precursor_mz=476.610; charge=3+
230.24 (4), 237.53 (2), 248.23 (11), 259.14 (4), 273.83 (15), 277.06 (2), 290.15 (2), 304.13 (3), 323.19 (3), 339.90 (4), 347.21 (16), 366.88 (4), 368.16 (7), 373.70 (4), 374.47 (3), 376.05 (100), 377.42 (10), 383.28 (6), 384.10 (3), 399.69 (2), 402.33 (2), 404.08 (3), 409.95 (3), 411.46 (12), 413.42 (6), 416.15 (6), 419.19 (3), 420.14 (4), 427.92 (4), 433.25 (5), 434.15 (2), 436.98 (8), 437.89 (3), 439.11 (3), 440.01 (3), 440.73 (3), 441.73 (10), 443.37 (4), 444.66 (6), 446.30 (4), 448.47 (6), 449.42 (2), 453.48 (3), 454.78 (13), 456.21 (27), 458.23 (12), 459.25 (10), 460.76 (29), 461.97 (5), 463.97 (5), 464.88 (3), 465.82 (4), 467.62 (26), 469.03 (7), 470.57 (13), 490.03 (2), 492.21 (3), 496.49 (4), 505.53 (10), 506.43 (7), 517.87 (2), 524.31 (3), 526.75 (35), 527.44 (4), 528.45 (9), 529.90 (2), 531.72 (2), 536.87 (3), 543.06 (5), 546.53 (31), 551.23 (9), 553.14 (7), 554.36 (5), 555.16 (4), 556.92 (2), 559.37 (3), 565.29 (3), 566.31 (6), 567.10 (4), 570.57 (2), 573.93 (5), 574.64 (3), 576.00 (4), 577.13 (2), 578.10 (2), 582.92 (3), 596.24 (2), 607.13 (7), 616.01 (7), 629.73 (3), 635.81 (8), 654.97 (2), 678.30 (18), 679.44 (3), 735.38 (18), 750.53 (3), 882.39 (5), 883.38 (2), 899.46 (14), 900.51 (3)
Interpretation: [TMT6plex]-MM[Oxidation]VAGFK[Acetyl]K[TMT6plex]
Reliability: fair
Other contenders: [TMT6plex]-M[Oxidation]MVAGFK[Acetyl]K[TMT6plex], speculative
Same sequence; the site is what is uncertain.
From protein: Heterogeneous nuclear ribonucleoprotein U (HNRNPU, Q00839)
Observed mass: 1426.808 Da
What each peak is for the first candidate:
y4^2 or y1: 376.05
b7^2: 526.75
y2: 546.53
y6^2: 460.76
b4: 678.30
b5: 735.38
y3^2: 347.21
y2^2: 273.83
parent-H2O^3: 470.57
y5^2: 411.46
b6^2: 441.73
y2-H2O: 528.45
b6: 882.39
b4 13C: 679.44
y4: 750.53
b6 13C: 883.38

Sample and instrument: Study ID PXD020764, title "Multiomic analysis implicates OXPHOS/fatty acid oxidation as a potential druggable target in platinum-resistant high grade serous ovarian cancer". Sample source (organism): Homo sapiens. Experimental condition: material: cells; health: high grade serous ovarian cancer; extract: acetyl-lysine peptide enrichment (acetylome); multiplexed conditions: cell line pairs (platinum-sensitive and resistant), carboplatin 8 h, 24 h or vehicle, plus bridge channel. enzyme=trypsin. Data were collected with CID fragmentation on Orbitrap Fusion. Fragments were measured at unit resolution, so match them within 0.5 m/z.